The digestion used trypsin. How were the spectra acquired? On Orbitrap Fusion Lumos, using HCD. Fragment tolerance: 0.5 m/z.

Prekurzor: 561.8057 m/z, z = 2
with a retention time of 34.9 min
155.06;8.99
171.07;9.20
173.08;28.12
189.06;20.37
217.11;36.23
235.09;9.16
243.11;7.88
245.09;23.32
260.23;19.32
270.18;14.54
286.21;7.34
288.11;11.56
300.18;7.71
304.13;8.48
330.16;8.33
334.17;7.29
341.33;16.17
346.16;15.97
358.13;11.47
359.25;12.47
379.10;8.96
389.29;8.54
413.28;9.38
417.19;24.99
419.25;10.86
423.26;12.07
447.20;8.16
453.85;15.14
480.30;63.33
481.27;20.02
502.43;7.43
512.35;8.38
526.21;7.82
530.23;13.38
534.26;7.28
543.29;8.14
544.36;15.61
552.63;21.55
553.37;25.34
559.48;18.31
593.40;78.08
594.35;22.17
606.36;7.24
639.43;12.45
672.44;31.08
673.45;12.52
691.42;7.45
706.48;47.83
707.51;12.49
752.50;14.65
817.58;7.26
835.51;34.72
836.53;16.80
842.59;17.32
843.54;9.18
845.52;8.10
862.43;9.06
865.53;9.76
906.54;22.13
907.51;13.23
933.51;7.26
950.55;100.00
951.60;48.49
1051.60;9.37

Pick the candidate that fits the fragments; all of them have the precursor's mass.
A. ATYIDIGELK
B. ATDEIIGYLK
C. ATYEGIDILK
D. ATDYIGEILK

Option B. Matched ions (b and y): 7 for A, 13 for B, 6 for C and 10 for D.

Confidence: 99%
Marked peaks:
- y2, 260.23
- y3, 423.26
- y4, 480.30
- y5, 593.40
- y6, 706.48
- y7, 835.51
- y8, 950.55
- y9, 1051.60
- y9++, 526.21
- b2, 173.08
- b3, 288.11
- b4, 417.19
- b5, 530.23
- y2-NH3, 243.11
- y7-H2O, 817.58
- y8-NH3, 933.51
- b2-H2O, 155.06
- b3-H2O, 270.18
- b5-H2O, 512.35
- b8-H2O, 845.52
- y4 isotope, 481.27
- y5 isotope, 594.35
- y6 isotope, 707.51
- y7 isotope, 836.53
- y8 isotope, 951.60